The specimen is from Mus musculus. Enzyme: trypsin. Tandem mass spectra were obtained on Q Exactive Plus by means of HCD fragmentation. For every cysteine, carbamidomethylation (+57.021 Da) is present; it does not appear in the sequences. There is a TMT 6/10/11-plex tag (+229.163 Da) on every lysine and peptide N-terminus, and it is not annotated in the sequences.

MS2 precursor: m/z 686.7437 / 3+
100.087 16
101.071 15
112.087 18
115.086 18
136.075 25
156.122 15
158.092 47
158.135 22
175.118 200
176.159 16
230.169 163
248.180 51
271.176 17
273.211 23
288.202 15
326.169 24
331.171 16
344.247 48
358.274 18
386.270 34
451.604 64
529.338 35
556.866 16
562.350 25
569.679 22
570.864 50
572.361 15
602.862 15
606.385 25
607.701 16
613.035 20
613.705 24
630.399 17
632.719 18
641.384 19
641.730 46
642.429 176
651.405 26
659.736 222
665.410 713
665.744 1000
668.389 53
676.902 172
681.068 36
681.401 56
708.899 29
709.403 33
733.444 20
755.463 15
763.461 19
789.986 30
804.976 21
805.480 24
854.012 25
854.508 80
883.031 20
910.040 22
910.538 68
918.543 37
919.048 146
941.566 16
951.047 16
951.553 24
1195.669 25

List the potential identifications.
1. RM[Oxidation]NSIKPDLIQLR (prob. 0.99)

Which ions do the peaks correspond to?
175.12 y(1)
288.20 y(2)
529.34 y(4)
642.43 y(5)
854.51 y(7)
606.39 y(8)^2
763.46 y(11)^2
386.27 b(1)
602.86 b(6)^2
708.90 b(8)^2
158.09 y(1)-NH3
271.18 y(2)-NH3
358.27 a(1)
665.41 precursor-CH4SO^3
681.07 precursor-NH3^3
101.07 imm. Q
112.09 imm. R-NH3
230.17 whole tag
665.74 precursor-CH4SO^3 M+1
681.40 precursor-NH3^3 M+1
709.40 b(8)^2 M+1

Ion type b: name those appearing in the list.
b1, b6 and b8.

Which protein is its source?
Phosphatidylinositol 3-kinase regulatory subunit alpha (Pik3r1, P26450), residues 562 to 574.